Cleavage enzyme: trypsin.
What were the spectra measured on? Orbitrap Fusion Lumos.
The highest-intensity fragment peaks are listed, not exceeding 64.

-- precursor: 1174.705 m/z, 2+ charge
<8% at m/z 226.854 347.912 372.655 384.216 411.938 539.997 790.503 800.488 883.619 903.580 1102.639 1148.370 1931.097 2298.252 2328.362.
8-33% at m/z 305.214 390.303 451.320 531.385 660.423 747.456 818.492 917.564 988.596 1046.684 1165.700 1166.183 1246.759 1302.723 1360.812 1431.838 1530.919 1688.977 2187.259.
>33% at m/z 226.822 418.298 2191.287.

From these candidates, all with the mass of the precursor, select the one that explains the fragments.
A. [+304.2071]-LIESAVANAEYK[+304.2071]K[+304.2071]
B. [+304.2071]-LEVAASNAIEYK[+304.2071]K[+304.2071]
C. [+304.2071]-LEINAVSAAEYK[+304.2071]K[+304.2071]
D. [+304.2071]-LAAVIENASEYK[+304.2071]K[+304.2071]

A; [+304.2071]-LIESAVANAEYK[+304.2071]K[+304.2071]. How many b and y ions does each candidate match? 18 for A, 6 for B, 10 for C and 6 for D.

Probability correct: 0.99
Fragment matches:
305.21	cleaved tag
390.30	a1
418.30	b1
451.32	y1
531.39	b2
660.42	b3
747.46	b4
790.50	a5
800.49	b5-18
818.49	b5
883.62	y2
917.56	b6
988.60	b7
1046.68	y3
1102.64	b8
1165.70	precursor-18(2+)
1166.18	precursor-17(2+)
1246.76	y5
1302.72	b10
1360.81	y6
1431.84	y7
1530.92	y8
1688.98	y10
1931.10	y12